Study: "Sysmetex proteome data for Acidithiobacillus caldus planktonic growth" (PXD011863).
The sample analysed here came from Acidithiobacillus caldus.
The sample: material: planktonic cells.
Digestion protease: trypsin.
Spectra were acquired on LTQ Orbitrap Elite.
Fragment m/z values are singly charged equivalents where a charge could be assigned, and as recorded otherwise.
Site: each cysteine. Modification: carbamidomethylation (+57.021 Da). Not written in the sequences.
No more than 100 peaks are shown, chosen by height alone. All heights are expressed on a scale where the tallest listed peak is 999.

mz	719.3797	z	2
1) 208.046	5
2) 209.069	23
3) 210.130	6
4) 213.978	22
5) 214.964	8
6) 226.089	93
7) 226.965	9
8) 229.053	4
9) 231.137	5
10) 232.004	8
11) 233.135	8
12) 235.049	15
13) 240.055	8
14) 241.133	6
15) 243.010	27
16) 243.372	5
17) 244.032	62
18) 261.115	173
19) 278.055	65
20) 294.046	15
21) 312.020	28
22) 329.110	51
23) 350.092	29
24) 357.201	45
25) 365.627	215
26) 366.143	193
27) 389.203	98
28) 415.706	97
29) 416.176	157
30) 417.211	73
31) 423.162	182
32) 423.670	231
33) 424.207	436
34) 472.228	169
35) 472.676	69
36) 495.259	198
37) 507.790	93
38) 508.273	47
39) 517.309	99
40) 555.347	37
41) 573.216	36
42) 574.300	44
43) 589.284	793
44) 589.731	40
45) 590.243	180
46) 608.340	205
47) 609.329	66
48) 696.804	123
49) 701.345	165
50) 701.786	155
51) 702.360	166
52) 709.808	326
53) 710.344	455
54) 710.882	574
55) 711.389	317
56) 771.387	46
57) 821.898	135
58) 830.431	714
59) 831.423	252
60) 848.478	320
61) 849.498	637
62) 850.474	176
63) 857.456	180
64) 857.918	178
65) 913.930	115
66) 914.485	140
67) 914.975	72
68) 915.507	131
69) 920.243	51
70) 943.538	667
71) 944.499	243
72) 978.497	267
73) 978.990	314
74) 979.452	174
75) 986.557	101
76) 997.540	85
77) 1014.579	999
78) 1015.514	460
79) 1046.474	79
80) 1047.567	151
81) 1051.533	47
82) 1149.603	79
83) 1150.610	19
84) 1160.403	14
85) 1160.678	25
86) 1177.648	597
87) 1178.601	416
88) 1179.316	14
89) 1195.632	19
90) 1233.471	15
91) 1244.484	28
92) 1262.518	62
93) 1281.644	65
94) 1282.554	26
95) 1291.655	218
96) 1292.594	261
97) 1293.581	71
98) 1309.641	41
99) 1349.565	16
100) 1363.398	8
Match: RMVSDLQLAYNK (confidence 0.99)
Chemical formula: C62H104N18O19S
Cleavages seen: 9 of 11
Residues whose order the peaks leave open: M2-V3, S4-D5
Peaks accounted for: 415.706 [b7++] | 424.207 [y3] | 495.259 [y4] | 507.790 [b9++] | 589.284 [b5] | 608.340 [y5] | 702.360 [b6] | 710.882 [precursor-NH3++] | 711.389 [precursor-NH3++ M+1] | 830.431 [b7] | 831.423 [b7 M+1] | 849.498 [y7] | 915.507 [a8] | 943.538 [b8] | 986.557 [a9] | 997.540 [b9-NH3] | 1014.579 [b9] | 1051.533 [y9] | 1149.603 [a10] | 1150.610 [a10 M+1] | 1177.648 [b10] | 1281.644 [y11] | 1291.655 [b11]